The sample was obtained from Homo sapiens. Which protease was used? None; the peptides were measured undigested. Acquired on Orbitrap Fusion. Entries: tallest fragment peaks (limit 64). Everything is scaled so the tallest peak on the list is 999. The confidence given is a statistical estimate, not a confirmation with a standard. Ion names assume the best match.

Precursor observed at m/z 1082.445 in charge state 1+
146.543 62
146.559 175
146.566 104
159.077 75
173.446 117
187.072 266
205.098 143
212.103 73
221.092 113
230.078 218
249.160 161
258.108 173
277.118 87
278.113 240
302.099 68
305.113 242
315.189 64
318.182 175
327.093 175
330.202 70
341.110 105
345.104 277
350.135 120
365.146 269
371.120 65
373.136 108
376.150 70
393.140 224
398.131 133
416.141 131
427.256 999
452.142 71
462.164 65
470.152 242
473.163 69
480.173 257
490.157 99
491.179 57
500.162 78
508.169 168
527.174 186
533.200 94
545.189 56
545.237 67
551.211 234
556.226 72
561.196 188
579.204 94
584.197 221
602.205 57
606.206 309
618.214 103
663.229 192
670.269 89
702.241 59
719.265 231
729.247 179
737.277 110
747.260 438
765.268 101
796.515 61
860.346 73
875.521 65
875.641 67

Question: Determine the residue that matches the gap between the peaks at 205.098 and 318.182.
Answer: With a residue mass of 113.084, leucine or isoleucine (L/I) matches the gap of 113.084.

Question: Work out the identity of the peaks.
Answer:
y1 205.098
y2 318.182
b2 187.072
b3 258.108
b4 373.136
b6 545.189
b7 602.205
b8 765.268
b5-H2O 470.152
b6-H2O 527.174
b7-H2O 584.197
b8-H2O 747.260
b9-H2O 860.346
a2 159.077
a8 737.277
int(DGG) 230.078
int(GGY) 278.113
int(ADD) 302.099
int(DDGG) 345.104
int(DGGY) 393.140

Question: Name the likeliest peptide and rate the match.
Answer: GEADDGGYIW
Estimated confidence: 99%

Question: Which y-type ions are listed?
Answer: y1 and y2.

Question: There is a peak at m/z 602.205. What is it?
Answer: That peak, m/z 602.205, is b7: the first 7 residues (GEADDGG), charge 1+.

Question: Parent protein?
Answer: Testican-2 (SPOCK2, Q92563), residues 415 to 424.